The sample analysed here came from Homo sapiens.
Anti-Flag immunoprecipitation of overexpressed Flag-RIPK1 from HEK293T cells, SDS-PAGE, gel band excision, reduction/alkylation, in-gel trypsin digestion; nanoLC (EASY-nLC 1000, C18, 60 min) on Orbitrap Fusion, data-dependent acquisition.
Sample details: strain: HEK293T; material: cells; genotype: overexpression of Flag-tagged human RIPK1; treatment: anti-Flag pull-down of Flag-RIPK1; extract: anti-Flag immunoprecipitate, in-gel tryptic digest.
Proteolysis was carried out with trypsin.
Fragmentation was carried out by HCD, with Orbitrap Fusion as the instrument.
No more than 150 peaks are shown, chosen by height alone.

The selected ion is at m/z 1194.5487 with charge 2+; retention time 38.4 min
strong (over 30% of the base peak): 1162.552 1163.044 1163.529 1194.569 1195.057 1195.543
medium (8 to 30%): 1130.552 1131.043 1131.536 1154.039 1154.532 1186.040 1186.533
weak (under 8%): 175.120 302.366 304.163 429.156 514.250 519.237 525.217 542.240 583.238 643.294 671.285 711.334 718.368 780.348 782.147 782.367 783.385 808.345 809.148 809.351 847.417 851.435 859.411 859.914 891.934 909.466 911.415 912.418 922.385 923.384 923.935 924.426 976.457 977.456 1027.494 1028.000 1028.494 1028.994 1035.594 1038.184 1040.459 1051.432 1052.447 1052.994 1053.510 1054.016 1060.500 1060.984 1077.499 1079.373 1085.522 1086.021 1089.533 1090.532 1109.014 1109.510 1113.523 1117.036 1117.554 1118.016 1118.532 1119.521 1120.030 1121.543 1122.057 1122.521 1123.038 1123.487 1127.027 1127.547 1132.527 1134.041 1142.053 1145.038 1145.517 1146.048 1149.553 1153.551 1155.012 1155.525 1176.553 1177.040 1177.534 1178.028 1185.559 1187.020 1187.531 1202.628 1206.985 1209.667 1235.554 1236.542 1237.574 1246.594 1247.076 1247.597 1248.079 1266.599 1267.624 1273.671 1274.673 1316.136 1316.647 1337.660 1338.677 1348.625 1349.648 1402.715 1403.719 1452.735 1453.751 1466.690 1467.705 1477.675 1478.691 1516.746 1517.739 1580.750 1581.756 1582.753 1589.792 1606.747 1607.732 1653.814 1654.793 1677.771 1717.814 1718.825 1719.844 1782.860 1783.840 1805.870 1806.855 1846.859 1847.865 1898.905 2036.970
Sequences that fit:
1) GPNC(+57.02)IEHNEALLEEAKM(+15.99)M(+15.99)NR - confident, 98%
Modifications: carbamidomethylation on C4, oxidation on M17 and oxidation on M18
Formula: C96H158N30O35S3
Error: +6.7 ppm
From protein: Receptor-interacting serine/threonine-protein kinase 1 (RIPK1, Q13546)
Location: 50-69
Measured neutral mass: 2387.083 Da
Residues the ladder does not order: G1-N3, M17-N19
Fragment ions:
- y1, 175.120
- b4, 429.156
- a5, 514.250
- y4-CH4SO, 519.237
- b5-NH3, 525.217
- b5, 542.240
- y4, 583.238
- a6, 643.294
- b6, 671.285
- y5, 711.334
- y6-CH4SO, 718.368
- a7, 780.348
- y6, 782.367
- b7, 808.345
- b7 13C, 809.351
- y7-CH4SO, 847.417
- y14++, 859.411
- y14++ 13C, 859.914
- y15-CH4SO++, 891.934
- y7, 911.415
- y7 13C, 912.418
- b8, 922.385
- b8 13C, 923.384
- y15++, 923.935
- y8-CH4SO, 976.457
- y8-CH4SO 13C, 977.456
- y17-CH4SO++, 1028.494
- y17-CH4SO++ 13C, 1028.994
- y8, 1040.459
- b9, 1051.432
- y17++, 1060.500
- y18-NH3++, 1109.014
- y18-NH3++ 13C, 1109.510
- y9, 1153.551
- precursor-CH4SO++, 1162.552
- precursor-H2O++, 1185.559
- precursor-NH3++, 1186.040
- precursor-NH3++ 13C, 1186.533
- y10-CH4SO, 1202.628
- b11, 1235.554
- y10, 1266.599
- y11-CH4SO, 1273.671
- y11-CH4SO 13C, 1274.673
- y11, 1337.660
- b12, 1348.625
- y12-CH4SO, 1402.715
- y12-CH4SO 13C, 1403.719
- y12, 1466.690
- y12 13C, 1467.705
- b13, 1477.675
- y13-CH4SO, 1516.746
- y13-CH4SO 13C, 1517.739
- y13, 1580.750
- y13 13C, 1581.756
- y13 13C2, 1582.753
- b14, 1606.747
- y14-CH4SO, 1653.814
- b15, 1677.771
- y14, 1717.814
- y14 13C, 1718.825
- y15-CH4SO, 1782.860
- b16, 1805.870
- y15, 1846.859
- y15 13C, 1847.865